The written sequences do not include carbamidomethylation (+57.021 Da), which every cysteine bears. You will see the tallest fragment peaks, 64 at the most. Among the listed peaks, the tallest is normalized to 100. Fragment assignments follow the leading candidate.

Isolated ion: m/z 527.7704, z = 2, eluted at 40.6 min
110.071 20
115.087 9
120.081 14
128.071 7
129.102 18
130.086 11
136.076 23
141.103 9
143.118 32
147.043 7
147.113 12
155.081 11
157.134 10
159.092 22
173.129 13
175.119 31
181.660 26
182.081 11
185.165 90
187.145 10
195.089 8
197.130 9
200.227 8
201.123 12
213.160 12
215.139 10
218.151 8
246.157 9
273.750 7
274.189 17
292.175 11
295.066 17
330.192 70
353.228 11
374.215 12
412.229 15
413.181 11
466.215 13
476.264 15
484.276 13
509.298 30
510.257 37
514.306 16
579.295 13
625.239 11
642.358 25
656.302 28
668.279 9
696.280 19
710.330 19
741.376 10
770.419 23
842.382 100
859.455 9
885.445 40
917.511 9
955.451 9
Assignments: 147.113 y1 +K | 218.151 y2 +A | 412.229 y4 +GH | 656.302 y6 +ED | 842.382 y7 +W | 213.160 b2 +VI | 129.102 y1-H2O | 130.086 y1-NH3 | 201.123 y2-NH3 | 413.181 y7-NH3++ | 185.165 a2 | 110.071 immonium H | 159.092 immonium W
Candidate peptides:
- VIWEDGHAK	firm, 99%
Monoisotopic mass: 1053.5243 Da
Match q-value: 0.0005

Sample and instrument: Source organism: Mycobacterium tuberculosis H37Rv. Digestion: trypsin. Instrument | Orbitrap Eclipse.